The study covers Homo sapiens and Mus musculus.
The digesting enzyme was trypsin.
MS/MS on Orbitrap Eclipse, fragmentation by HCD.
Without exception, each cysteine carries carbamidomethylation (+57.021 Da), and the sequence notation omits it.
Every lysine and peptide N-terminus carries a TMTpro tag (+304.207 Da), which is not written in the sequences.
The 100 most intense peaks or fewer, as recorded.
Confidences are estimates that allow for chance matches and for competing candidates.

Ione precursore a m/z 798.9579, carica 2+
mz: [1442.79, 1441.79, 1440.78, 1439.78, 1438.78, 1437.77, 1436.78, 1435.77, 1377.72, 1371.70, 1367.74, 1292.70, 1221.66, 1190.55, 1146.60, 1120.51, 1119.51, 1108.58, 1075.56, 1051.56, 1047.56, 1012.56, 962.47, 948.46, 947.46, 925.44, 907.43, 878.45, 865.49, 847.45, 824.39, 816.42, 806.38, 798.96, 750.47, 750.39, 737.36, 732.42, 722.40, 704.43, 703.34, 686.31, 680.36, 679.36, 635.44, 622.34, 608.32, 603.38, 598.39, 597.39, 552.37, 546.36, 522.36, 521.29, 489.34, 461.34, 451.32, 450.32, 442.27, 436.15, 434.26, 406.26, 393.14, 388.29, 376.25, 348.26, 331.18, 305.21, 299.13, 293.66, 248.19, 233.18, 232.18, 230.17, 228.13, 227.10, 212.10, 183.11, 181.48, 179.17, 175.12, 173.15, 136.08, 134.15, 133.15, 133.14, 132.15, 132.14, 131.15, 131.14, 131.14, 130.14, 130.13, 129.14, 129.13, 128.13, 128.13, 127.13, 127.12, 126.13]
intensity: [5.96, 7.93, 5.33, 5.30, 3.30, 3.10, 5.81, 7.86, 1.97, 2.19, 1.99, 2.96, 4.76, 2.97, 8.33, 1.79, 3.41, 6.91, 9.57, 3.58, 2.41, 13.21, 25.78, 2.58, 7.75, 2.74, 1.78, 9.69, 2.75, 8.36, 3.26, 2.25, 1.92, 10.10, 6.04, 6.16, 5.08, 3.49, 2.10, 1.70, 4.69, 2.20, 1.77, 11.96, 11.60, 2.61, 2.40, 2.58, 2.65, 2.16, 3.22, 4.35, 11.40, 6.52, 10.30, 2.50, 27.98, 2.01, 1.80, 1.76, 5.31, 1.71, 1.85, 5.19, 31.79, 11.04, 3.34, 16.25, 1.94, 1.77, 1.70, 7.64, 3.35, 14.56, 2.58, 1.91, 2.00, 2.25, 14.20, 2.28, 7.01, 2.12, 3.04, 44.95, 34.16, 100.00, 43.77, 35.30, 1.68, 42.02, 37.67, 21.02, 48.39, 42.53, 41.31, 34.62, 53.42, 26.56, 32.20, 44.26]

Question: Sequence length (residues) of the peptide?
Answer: Its length is 10 residues.

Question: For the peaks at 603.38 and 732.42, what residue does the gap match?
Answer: With a residue mass of 129.04, glutamate (E) matches the gap of 129.04.

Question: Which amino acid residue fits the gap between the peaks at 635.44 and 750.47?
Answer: Observed difference: 115.03. Matching residue: aspartate (D). Residue mass: 115.03.

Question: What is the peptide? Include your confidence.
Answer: ALGGEDDLAK
ID confidence: near certain
Competing matches: none close

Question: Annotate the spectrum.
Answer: reporter ion 126.13; reporter ion 127.12; reporter ion 127.13; reporter ion 128.13; reporter ion 128.13; reporter ion 129.13; reporter ion 129.14; reporter ion 130.13; reporter ion 130.14; reporter ion 131.14; reporter ion 131.14; reporter ion 131.15; reporter ion 132.14; reporter ion 132.15; reporter ion 133.14; reporter ion 133.15; reporter ion 134.15; int(LGG) 228.13; intact tag 305.21; a(1) 348.26; b(1) 376.25; y(1) 451.32; a(2) 461.34; b(2) 489.34; y(2) 522.36; b(3) 546.36; b(4) 603.38; y(3) 635.44; a(5) 704.43; b(5) 732.42; y(4) 750.47; prec²⁺ 798.96; b(6) 847.45; y(5) 865.49; b(7) 962.47; a(8) 1047.56; y(7) 1051.56; b(8) 1075.56; y(8) 1108.58; b(9) 1146.60; y(9) 1221.66

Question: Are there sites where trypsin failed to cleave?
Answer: No.

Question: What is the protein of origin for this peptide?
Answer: Myotubularin-related protein 12 (Mtmr12, Q80TA6, Mus musculus), residues 727 to 736.

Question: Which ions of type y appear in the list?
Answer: y1, y2, y3, y4, y5, y7, y8 and y9.